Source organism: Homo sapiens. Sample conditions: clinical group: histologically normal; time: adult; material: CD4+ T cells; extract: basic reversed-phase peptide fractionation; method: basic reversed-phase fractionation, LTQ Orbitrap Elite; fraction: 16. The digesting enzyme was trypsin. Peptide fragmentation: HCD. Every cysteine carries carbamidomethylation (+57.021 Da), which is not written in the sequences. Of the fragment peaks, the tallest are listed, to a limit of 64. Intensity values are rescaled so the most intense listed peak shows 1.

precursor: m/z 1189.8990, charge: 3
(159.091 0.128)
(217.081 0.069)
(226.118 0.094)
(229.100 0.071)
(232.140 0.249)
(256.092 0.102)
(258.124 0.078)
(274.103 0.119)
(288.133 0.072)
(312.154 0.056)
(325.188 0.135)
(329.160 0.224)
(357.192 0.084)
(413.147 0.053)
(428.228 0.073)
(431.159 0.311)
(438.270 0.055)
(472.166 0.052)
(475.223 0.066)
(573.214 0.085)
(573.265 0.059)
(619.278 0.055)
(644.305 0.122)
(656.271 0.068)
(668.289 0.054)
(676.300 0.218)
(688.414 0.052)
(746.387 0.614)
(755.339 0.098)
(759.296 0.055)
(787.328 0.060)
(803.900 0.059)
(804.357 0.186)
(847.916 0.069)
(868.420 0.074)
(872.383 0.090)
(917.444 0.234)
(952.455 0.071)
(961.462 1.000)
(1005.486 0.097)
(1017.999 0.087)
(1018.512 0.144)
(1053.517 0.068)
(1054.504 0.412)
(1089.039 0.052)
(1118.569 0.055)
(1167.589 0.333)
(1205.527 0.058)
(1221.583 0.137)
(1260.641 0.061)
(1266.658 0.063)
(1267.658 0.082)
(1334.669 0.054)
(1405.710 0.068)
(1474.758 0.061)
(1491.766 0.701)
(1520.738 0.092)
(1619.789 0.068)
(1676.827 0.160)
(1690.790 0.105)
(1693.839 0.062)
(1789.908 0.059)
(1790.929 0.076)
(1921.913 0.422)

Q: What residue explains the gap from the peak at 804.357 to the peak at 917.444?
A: Delta = 113.087; match: leucine or isoleucine (L/I) (residue mass 113.084).

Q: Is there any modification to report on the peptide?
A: No, none.

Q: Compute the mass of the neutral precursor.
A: Subtract 1.00728 from the m/z and multiply the result by 3: 3566.675 Da.

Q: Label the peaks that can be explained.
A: 159.091: Imm-W, 217.081: int SE, 226.118: int PQ, 229.100: int PM, 232.140: y2, 256.092: int ESG-H2O, 258.124: int WA, 274.103: int ESG, 288.133: int TW, 312.154: b3-H2O, 325.188: int PQV, 329.160: y3-H2O, 357.192: int VWA, 428.228: int VWAA, 431.159: int PMSD, 438.270: int PQVL, 475.223: y4, 619.278: y6, 656.271: int PMSDPQ, 676.300: y7, 688.414: int PQVLHL, 746.387: y14^2, 787.328: y8-NH3, 803.900: y15^2, 804.357: y8, 872.383: b8-H2O, 917.444: y9, 952.455: y18-H2O^2, 961.462: y18^2, 1017.999: y19^2, 1053.517: y20^2, 1054.504: y10, 1089.039: y21^2, 1167.589: y11, 1205.527: b11, 1266.658: y12, 1267.658: y12 M+1, 1474.758: y14-NH3, 1491.766: y14, 1693.839: y16, 1921.913: y18

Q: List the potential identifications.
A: LSESGETWSEVWAAIPMSDPQVLHLQGGSQDGR
ID confidence: almost certain, 99%

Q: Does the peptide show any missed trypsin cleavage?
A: No missed sites.

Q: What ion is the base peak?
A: m/z 961.462 is due to y18^2, that is, the last 18 residues (PMSDPQVLHLQGGSQDGR), charge 2+.